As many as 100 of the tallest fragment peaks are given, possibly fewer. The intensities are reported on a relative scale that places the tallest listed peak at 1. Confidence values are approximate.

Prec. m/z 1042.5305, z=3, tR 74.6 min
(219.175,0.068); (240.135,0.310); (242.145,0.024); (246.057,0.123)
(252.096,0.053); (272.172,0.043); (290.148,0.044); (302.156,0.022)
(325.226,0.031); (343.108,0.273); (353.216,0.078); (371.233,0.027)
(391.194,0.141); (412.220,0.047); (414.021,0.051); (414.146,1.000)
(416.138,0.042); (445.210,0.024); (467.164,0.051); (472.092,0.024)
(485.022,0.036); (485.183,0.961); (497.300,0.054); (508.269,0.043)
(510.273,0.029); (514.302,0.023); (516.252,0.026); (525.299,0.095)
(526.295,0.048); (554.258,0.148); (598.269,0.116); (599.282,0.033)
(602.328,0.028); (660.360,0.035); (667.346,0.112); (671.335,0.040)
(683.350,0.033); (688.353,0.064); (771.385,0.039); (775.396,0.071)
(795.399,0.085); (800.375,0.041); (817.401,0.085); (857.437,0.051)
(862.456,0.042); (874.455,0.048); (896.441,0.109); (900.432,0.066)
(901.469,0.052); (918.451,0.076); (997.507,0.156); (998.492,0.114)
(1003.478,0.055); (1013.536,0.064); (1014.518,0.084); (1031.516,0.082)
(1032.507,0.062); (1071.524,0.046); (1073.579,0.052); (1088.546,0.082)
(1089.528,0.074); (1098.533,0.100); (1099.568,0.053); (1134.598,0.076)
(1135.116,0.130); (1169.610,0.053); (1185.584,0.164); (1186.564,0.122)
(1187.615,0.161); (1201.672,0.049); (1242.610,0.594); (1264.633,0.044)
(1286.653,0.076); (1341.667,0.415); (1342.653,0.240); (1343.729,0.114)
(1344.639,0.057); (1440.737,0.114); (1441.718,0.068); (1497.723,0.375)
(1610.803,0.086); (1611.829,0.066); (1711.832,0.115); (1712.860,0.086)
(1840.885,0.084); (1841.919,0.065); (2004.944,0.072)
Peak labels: 290.148 y2 +DR, 391.194 y3 +T, 554.258 y4 +Y, 667.346 y5 +L, 795.399 y6 +Q, 896.441 y7 +T, 997.507 y8 +T, 1098.533 y9 +T, 1185.584 y10 +S, 1242.610 y11 +G, 1341.667 y12 +V, 671.335 y12^2, 1440.737 y13 +V, 1264.633 y23^2, 246.057 b2 +(fo)-GC(cam), 343.108 b3 +P, 414.146 b4 +A, 485.183 b5 +A, 598.269 b6 +L, 467.164 b5-H2O, 1497.723 b14-H2O, 1610.803 b15-H2O, 240.135 int. PAA, 353.216 int. PAAL, 371.233 int. TLGV, 412.220 int. PLSN
Hits:
1. (fo)-GC(cam)PAALPLSNLYETLGVVGSTTTQLYTDR, 90%
PTMs: formylation on the N-terminus and carbamidomethylation on C2; Molecular formula: C136H217N35O47S; Theoretical neutral mass: 3124.5387 Da; Matched intensity: 59%; Bond coverage: 17 of 28; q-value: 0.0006; Taxon: Homo sapiens

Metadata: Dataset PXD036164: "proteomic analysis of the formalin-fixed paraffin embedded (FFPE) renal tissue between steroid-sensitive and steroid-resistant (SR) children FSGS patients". Species: Homo sapiens. Sample details: material: kidney biopsy, formalin-fixed paraffin-embedded; clinical group: focal segmental glomerulosclerosis (children). Protease: trypsin. The peptide ions were fragmented by HCD; the mass spectrometer was Q Exactive HF.